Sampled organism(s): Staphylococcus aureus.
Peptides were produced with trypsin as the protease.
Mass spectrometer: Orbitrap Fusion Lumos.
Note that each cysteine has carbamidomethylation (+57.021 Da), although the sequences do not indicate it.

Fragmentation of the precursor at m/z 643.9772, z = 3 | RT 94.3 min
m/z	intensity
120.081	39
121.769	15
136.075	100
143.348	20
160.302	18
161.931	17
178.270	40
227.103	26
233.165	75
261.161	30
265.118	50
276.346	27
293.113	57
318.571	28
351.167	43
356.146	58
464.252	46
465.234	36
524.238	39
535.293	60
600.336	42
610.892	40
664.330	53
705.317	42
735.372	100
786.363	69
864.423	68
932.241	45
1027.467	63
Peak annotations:
y(7): 735.37
imm(Y): 136.08
a(2): 233.17
b(7)-H2O: 786.36
y(8): 864.42
y(9): 1027.47
y(5): 535.29
int PEE: 356.15
int YE: 293.11
y(6): 664.33
int YE-CO: 265.12
y(4): 464.25
y(3): 351.17
y(6)-CH4SO: 600.34
imm(F): 120.08
b(2): 261.16
int PE: 227.10
Putative peptide: FLTPEESVYEAEALM[Oxidation]GK
Certainty: 0.99
Monoisotopic mass: 1928.9077 Da | Error: +1.0 ppm | Bond coverage: 8 of 16 | Taxon: Staphylococcus aureus | Observed mass: 1928.910 Da | Termini: one end was not made by the enzyme | Residues the ladder does not order: F1-L2, T3-V8, M15-K17